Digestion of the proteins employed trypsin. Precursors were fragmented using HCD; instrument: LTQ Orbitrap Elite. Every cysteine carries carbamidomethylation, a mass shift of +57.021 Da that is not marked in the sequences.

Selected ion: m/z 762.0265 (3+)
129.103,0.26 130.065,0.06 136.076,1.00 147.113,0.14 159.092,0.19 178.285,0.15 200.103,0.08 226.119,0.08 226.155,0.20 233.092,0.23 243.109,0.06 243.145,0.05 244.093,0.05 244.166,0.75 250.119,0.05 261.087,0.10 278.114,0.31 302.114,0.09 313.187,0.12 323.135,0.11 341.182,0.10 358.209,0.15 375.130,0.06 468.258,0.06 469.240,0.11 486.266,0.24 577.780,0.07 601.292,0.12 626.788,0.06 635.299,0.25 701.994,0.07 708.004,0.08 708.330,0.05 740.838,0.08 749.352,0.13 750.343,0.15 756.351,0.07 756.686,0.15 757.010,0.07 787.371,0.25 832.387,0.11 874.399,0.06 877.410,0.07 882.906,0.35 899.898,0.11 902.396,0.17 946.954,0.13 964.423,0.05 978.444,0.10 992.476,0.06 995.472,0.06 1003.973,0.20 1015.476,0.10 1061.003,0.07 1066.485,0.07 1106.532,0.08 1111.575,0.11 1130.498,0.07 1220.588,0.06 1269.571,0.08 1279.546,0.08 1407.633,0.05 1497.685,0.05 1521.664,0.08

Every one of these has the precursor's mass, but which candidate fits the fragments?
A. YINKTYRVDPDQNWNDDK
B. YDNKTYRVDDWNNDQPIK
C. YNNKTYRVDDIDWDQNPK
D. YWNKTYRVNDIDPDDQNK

C, peptide YNNKTYRVDDIDWDQNPK. How many b and y ions does each candidate match? 2 for A, 3 for B, 21 for C and 3 for D.

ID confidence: 0.99
Peak assignments: 136.076 [imm(Y)], 244.166 [y(2)], 882.906 [y(14)²⁺], 278.114 [b(2)], 129.103 [y(1)-H2O], 787.371 [y(6)], 635.299 [b(10)²⁺], 486.266 [y(4)], 226.155 [y(2)-H2O], 1003.973 [y(16)²⁺], 159.092 [imm(W)], 902.396 [y(7)], 358.209 [y(3)], 756.686 [prec-NH3³⁺ isotope], 147.113 [y(1)], 749.352 [b(12)²⁺], 946.954 [y(15)²⁺], 601.292 [y(5)], 899.898 [b(14)²⁺], 832.387 [y(13)²⁺], 469.240 [y(4)-NH3], 261.087 [b(2)-NH3], 1015.476 [y(8)], 341.182 [y(3)-NH3], 302.114 [internal-DW], 1269.571 [b(10)], 740.838 [b(12)-NH3²⁺], 577.780 [b(9)²⁺], 756.351 [prec-NH3³⁺], 1130.498 [y(9)], 1061.003 [y(17)²⁺], 995.472 [y(16)-NH3²⁺], 468.258 [y(4)-H2O], 375.130 [b(3)-NH3], 243.109 [internal-QN], 874.399 [y(14)-NH3²⁺], 626.788 [b(10)-NH3²⁺], 243.145 [internal-NK], 244.093 [internal-DQ], 250.119 [a(2)], 1497.685 [b(12)]